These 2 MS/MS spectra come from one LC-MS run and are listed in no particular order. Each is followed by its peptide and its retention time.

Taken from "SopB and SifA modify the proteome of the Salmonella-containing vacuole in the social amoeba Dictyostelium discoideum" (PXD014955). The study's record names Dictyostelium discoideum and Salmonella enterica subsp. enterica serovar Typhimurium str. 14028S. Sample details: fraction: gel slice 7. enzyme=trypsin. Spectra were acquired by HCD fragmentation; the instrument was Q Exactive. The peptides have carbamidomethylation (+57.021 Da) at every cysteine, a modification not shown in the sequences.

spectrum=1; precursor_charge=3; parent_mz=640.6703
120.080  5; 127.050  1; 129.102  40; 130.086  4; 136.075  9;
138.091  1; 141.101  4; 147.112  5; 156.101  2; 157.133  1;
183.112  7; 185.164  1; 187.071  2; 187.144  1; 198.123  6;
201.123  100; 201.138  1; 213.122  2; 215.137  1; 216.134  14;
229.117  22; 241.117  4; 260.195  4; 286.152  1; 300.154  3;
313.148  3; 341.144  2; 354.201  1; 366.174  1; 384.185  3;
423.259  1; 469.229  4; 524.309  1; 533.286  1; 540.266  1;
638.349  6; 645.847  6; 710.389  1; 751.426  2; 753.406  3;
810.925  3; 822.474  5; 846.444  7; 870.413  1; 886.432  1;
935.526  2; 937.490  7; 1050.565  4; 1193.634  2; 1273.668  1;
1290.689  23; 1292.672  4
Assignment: DLADSKPE(me)LDALNTYLK
Conf.: highly likely
Fragment ions:
y1-18 129.10
y1-17 130.09
immonium Y 136.08
y1 147.11
internal-AD 187.07
internal-SK-18 198.12
a2 201.12
internal-PE(me)-28 213.12
internal-SK 216.13
b2 229.12
internal-PE(me) 241.12
y2 260.20
b3 300.15
internal-PE(me)L 354.20
y3 423.26
internal-PE(me)LD 469.23
y4 524.31
internal-PE(me)LDA 540.27
y5 638.35
y11^2+ 645.85
y6 751.43
y13^2+ 753.41
y14^2+ 810.93
y7 822.47
y15^2+ 846.44
b8 870.41
y8 937.49
y10 1193.63
y11-17 1273.67
y11 1290.69
Elution time: 19.1 minutes

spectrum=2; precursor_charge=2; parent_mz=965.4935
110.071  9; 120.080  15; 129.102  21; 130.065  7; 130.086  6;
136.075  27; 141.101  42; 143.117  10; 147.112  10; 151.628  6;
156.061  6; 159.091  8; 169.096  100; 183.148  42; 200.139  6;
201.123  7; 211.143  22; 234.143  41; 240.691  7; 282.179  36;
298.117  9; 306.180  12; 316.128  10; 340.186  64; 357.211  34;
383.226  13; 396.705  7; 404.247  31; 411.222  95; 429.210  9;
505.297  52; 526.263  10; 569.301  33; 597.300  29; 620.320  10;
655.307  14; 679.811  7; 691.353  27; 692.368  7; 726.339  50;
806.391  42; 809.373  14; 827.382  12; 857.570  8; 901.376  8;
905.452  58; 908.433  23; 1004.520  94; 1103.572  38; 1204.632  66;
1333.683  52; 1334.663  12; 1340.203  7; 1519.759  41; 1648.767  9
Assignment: APIEWETVVVDAN(deam)TGISK
Conf.: almost certain
Fragment ions:
y1-18 129.10
y1-17 130.09
a2 141.10
y1 147.11
immonium W 159.09
b2 169.10
internal-PI-28 183.15
internal-TV 201.12
internal-PI 211.14
y2 234.14
b3 282.18
internal-EW-18 298.12
internal-EW 316.13
internal-PIE 340.19
a4 383.23
y4 404.25
b4 411.22
internal-IEW 429.21
y5 505.30
internal-PIEW 526.26
a5 569.30
b5 597.30
y6 620.32
internal-PIEWE 655.31
y7 691.35
b6 726.34
y8 806.39
b7-18 809.37
b7 827.38
y9 905.45
b8-18 908.43
y10 1004.52
y12 1204.63
y13 1333.68
y14 1519.76
Elution time: 19.6 minutes